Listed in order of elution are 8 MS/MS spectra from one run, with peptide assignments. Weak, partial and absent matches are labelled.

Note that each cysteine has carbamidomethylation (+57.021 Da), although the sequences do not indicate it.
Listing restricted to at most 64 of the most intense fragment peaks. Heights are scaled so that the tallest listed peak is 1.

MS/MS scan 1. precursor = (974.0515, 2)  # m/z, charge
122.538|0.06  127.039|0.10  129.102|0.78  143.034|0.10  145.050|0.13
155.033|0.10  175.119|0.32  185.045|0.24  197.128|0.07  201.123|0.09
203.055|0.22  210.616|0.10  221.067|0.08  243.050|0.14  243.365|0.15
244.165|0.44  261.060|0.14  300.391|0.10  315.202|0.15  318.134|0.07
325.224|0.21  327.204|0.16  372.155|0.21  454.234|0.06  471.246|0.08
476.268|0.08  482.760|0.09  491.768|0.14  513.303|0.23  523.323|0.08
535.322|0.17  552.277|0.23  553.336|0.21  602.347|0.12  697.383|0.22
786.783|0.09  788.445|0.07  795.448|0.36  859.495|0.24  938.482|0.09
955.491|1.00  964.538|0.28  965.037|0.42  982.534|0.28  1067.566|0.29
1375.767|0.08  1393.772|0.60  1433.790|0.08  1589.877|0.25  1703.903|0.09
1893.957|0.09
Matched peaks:
244.165: y2 +PK
315.202: y3 +A
513.303: y5 +PT
1067.566: y10
1393.772: y13 +PTK
697.383: y13^2
1589.877: y15 +PV
795.448: y15^2
859.495: y16^2 +K
553.336: b5
1433.790: b13
129.102: y1-18
1375.767: y13-18
535.322: b5-18
201.123: a2
964.538: prec-18^2
965.037: prec-17^2
197.128: int(PV)
325.224: int(VKP)
327.204: int(PTK)
523.323: int(PVPTK)
Putative IDs:
1. EVKPVPTKPVTQEPTAPK as its M+1 isotope (confidence 0.90)
PTMs: none
Elemental formula: C88H148N22O27
Share of listed intensity explained: 53%
Cleavages seen: 7 of 17

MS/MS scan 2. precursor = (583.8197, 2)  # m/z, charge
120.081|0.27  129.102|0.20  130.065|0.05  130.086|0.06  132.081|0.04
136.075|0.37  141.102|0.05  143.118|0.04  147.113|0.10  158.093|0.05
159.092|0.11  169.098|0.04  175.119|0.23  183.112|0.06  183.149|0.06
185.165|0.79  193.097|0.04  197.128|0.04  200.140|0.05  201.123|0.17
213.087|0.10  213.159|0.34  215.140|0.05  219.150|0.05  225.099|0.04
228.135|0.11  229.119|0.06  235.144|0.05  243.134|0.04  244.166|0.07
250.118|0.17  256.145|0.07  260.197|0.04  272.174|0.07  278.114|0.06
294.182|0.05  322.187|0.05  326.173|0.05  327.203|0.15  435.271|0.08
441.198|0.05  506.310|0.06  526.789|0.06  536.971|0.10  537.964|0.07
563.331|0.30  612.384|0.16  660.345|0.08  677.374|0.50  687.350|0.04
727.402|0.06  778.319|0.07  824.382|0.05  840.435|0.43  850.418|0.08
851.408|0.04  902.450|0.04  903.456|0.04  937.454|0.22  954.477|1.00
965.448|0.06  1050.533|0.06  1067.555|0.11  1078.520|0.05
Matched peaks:
175.119: y1 +R
322.187: y2 +F
435.271: y3 +L
506.310: y4 +A
563.331: y5 +G
677.374: y6 +N
840.435: y7 +Y
954.477: y8 +N
1067.555: y9 +L
213.159: b2 +VL
327.203: b3 +N
158.093: y1-17
660.345: y6-17
937.454: y8-17
1050.533: y9-17
185.165: a2
200.140: int(LN-28)
228.135: int(LN)
250.118: int(NY-28)
278.114: int(NY)
120.081: imm F
136.075: imm Y
Putative IDs:
1. VLNYNGALFR (confidence 0.99)
PTMs: none
Elemental formula: C54H83N15O14
Share of listed intensity explained: 66%
Cleavages seen: 9 of 9
Termini: one end was not made by the enzyme

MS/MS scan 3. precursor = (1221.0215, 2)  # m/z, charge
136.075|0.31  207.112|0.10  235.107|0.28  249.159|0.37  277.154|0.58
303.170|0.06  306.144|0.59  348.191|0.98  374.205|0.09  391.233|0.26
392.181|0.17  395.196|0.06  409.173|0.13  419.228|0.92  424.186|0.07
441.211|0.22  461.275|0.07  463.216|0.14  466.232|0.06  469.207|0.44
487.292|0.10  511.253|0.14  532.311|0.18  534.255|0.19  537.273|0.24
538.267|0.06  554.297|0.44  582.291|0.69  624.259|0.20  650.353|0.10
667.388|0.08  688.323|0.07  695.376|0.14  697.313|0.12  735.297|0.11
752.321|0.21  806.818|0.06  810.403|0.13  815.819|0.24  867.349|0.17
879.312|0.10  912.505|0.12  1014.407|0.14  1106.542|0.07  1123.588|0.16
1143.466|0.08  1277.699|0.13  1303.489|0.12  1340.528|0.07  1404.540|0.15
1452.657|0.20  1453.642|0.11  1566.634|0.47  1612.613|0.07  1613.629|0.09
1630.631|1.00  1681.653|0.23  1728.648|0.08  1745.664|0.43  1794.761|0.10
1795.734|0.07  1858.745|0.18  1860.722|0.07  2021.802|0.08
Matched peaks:
409.173: y3 +M(+15.99)DK
624.259: y5 +SQ
752.321: y6 +Q
867.349: y7 +D
1014.407: y8 +F
1143.466: y9 +E
1303.489: y10 +C
1404.540: y11 +T
1630.631: y13 +PE
815.819: y13^2
1745.664: y14 +D
1858.745: y15 +I
2021.802: y16 +Y
277.154: b2 +IY
348.191: b3 +A
419.228: b4 +A
582.291: b5 +Y
695.376: b6 +I
810.403: b7 +D
688.323: y6-64
735.297: y6-17
1566.634: y13-64
1612.613: y13-18
806.818: y13-18^2
1681.653: y14-64
1728.648: y14-17
249.159: a2
391.233: a4
554.297: a5
207.112: int(YA-28)
235.107: int(YA)
306.144: int(YAA)
392.181: int(YID)
463.216: int(AYID)
469.207: int(YAAY)
136.075: imm Y
1613.629: y13-18+i
Putative IDs:
1. IYAAYIDPETCEFDQSQM(+15.99)DK as its M+1 isotope (confidence 0.99)
PTMs: oxidation on M18
Elemental formula: C105H154N24O39S2
Share of listed intensity explained: 78%
Cleavages seen: 14 of 19

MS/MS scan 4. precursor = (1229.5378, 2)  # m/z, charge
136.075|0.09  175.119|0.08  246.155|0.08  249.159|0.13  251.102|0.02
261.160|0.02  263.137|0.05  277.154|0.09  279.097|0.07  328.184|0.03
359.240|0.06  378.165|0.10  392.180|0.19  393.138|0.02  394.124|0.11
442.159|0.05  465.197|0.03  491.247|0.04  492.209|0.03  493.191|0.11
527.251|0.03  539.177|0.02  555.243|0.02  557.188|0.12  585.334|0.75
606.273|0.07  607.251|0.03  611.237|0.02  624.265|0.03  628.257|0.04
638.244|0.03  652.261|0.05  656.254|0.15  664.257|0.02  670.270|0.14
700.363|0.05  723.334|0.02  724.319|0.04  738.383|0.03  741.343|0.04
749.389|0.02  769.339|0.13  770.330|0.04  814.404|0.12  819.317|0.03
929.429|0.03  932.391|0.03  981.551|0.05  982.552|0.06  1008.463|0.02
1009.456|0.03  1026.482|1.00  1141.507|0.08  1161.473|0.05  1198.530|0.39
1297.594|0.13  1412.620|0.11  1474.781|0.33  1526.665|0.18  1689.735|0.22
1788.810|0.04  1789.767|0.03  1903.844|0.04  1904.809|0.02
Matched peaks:
175.119: y1 +R
246.155: y2 +A
359.240: y3 +L
585.334: y5 +PE
700.363: y6 +D
814.404: y7 +N
929.429: y8 +D
1026.482: y9 +P
1141.507: y10 +D
1198.530: y11 +G
1297.594: y12 +V
1412.620: y13 +D
1526.665: y14 +N
1689.735: y15 +Y
1788.810: y16 +V
277.154: b2 +IY
392.180: b3 +D
555.243: b4 +Y
670.270: b5 +D
769.339: b6 +V
1161.473: b9 +YND
1008.463: y9-18
1009.456: y9-17
652.261: b5-18
249.159: a2
527.251: a4
741.343: a6
251.102: int(YD-28)
263.137: int(VY)
279.097: int(YD)
378.165: int(YDV)
393.138: int(YND)
394.124: int(DYD)
442.159: int(YDY)
492.209: int(DVYN)
493.191: int(DYDV)
557.188: int(YDYD)
136.075: imm Y
Putative IDs:
1. IYDYDVYNDVGDPDNDPELAR (confidence 0.99)
PTMs: none
Elemental formula: C107H152N26O41
Share of listed intensity explained: 80%
Cleavages seen: 18 of 20

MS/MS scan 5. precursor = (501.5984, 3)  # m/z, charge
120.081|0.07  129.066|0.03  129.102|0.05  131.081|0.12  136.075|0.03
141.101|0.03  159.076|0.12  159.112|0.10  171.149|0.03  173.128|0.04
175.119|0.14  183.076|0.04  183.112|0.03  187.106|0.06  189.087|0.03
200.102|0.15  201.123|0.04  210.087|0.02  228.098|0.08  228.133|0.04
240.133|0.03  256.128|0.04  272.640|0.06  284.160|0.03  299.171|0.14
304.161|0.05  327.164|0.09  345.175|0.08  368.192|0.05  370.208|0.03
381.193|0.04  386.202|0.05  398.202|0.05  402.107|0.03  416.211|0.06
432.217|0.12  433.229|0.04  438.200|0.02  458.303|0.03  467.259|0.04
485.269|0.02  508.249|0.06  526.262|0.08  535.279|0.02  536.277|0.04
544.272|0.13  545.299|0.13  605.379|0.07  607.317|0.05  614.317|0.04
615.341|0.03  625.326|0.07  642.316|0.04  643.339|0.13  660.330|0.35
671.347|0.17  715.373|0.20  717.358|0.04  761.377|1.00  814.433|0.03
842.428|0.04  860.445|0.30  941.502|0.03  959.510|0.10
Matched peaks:
175.119: y1 +R
304.161: y2 +E
432.217: y3 +Q
545.299: y4 +L
660.330: y5 +S(+27.99)
761.377: y6 +T
381.193: y6^2
860.445: y7 +V
959.510: y8 +V
159.076: b2 +AS
345.175: b4 +SV
416.211: b5 +A
544.272: b6 +Q
643.339: b7 +V
642.316: y5-18
842.428: y7-18
941.502: y8-18
535.279: y9-18^2
228.098: b3-18
327.164: b4-18
398.202: b5-18
526.262: b6-18
625.326: b7-18
131.081: a2
615.341: a7
159.112: int(SV-28)
173.128: int(VT-28)
183.112: int(VT-18)
187.106: int(SV)
200.102: int(AQ)
201.123: int(VT)
228.133: int(QV)
299.171: int(VAQ)
386.202: int(SVAQ)
Putative IDs:
1. ASSVAQVVTS(+27.99)LQER (confidence 0.90)
PTMs: formylation on S10
Elemental formula: C62H107N19O24
Share of listed intensity explained: 74%
Cleavages seen: 11 of 13
Organism: Arabidopsis thaliana

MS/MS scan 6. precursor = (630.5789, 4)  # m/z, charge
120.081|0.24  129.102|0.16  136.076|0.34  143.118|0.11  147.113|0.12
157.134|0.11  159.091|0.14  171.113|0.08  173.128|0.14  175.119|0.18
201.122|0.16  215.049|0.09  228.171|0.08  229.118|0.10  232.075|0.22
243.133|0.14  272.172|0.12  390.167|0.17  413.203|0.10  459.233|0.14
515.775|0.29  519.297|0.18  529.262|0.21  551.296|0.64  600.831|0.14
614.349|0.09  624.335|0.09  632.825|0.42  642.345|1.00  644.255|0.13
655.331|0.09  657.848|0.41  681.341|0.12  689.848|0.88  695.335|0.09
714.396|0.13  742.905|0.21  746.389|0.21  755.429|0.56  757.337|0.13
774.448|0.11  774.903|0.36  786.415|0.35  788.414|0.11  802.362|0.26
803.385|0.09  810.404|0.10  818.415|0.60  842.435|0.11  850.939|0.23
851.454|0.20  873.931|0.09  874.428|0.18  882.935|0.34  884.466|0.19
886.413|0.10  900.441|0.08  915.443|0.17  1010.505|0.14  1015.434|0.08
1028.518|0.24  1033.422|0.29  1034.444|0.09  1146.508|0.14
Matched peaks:
175.119: y1 +R
459.233: y8^2
515.775: y9^2 +I
551.296: y10^2 +A
632.825: y11^2 +Y
689.848: y12^2 +N
746.389: y13^2 +L
774.903: y14^2 +G
818.415: y15^2 +S
882.935: y16^2 +E
529.262: b5
642.345: b6 +L
755.429: b7 +I
884.466: b8 +E
1028.518: b10 +SG
851.454: b16^2
900.441: y8-17
519.297: y10-64^2
600.831: y11-64^2
657.848: y12-64^2
742.905: y14-64^2
786.415: y15-64^2
850.939: y16-64^2
873.931: y16-18^2
874.428: y16-17^2
624.335: b6-18
1010.505: b10-18
614.349: a6
143.118: int(GL-28)
171.113: int(GL)
243.133: int(IE)
136.076: imm Y
Putative IDs:
1. KAEEALIESGLNYAIVRPGGM(+15.99)ER (confidence 0.50)
2. KAEEALIESGLNYAIVRP(+15.99)GGMER (confidence 0.50)
Localization is not certain.

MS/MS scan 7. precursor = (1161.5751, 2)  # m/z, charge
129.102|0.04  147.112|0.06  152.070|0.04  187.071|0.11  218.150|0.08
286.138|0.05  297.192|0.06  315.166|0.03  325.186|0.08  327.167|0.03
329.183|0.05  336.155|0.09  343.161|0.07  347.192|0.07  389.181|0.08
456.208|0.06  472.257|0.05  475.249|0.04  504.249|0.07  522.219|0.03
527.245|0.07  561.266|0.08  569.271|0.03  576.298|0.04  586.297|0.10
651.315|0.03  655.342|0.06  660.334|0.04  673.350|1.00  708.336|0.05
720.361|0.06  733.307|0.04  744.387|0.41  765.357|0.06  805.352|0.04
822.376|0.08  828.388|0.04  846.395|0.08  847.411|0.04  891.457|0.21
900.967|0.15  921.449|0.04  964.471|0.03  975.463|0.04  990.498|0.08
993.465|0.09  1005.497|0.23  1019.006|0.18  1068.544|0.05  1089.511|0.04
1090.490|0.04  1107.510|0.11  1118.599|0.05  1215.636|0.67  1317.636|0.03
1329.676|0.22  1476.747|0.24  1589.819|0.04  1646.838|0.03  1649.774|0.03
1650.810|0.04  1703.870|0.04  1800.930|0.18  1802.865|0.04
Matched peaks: no assignments
Putative IDs: no confident match

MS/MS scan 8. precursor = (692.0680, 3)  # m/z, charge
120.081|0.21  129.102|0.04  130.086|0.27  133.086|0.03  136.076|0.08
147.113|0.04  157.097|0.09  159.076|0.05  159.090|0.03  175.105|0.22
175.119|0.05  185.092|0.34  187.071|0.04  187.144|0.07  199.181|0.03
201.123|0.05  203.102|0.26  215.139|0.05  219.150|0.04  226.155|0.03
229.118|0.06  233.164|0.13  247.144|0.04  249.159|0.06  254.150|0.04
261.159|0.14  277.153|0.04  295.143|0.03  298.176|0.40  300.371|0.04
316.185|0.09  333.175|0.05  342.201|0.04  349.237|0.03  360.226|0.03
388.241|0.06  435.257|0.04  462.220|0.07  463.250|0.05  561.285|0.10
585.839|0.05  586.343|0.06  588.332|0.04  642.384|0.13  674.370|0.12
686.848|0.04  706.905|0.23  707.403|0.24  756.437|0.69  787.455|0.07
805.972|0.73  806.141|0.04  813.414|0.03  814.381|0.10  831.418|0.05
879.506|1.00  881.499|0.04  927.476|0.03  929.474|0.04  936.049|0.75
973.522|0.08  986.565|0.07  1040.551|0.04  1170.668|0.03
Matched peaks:
175.119: y1 +R
388.241: y3 +GR
831.418: y7
1170.668: y10 +ILI
585.839: y10^2
642.384: y11^2 +L
706.905: y12^2 +E
756.437: y13^2 +V
805.972: y14^2 +V
879.506: y15^2 +F
936.049: y16^2 +L
986.565: y17^2 +T
203.102: b2 +TT
316.185: b3 +L
463.250: b4 +F
813.414: y7-18
927.476: y8-17
1040.551: y9-17
185.092: b2-18
298.176: b3-18
175.105: a2
435.257: a4
159.076: int(EG-28)
187.071: int(EG)
187.144: int(TL-28)
201.123: int(VE-28)
215.139: int(TL)
219.150: int(FV-28)
229.118: int(VE)
233.164: int(LF-28)
247.144: int(FV)
261.159: int(LF)
342.201: int(VEL)
360.226: int(LFV)
120.081: imm F
159.090: imm W
586.343: y10^2+i
707.403: y12^2+i
Putative IDs:
1. TTLFVVELILIGWAEGRR as its M+1 isotope (confidence 0.99)
PTMs: none
Elemental formula: C97H157N25O25
Share of listed intensity explained: 80%
Cleavages seen: 11 of 17

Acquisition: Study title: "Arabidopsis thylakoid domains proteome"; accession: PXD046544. The biological source of the sample is Arabidopsis thaliana. Sample details: strain: Col-0; genotype: wild type; material: thylakoid stroma lamellae fraction. Proteins were cut into peptides with trypsin. Spectra were acquired by HCD fragmentation; the instrument was Q Exactive.